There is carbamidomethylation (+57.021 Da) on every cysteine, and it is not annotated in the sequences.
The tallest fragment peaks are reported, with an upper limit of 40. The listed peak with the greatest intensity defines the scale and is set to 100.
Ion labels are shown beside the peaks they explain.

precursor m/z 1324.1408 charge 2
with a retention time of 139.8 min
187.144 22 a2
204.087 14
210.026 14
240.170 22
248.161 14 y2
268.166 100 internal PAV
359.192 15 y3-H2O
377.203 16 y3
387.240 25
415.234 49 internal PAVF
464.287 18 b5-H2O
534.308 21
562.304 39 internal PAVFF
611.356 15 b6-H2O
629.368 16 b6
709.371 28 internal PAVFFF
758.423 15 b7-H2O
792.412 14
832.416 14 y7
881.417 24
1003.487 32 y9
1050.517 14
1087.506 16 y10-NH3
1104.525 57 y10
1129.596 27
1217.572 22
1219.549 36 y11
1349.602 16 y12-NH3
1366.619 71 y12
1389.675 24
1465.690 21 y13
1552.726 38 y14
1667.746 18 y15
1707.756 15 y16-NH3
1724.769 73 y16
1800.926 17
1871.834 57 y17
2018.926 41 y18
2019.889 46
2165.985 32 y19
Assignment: TIPAVFFFGDSVFDTGNNNNLETK
Conf.: 99%
Other contenders: nothing close
Modified residues: none; Chemical formula: C120H175N29O39; Mass error: +2.6 ppm; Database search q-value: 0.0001; Observed mass: 2646.267 Da; Residues whose order the peaks leave open: T1-V5, G16-N17, N18-L21, T23-K24

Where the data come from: The specimen is from Arabidopsis thaliana. Recorded for this sample: strain: Col-0; material: flower buds. Proteins were subjected to digestion with trypsin. The peptides were measured on Q Exactive.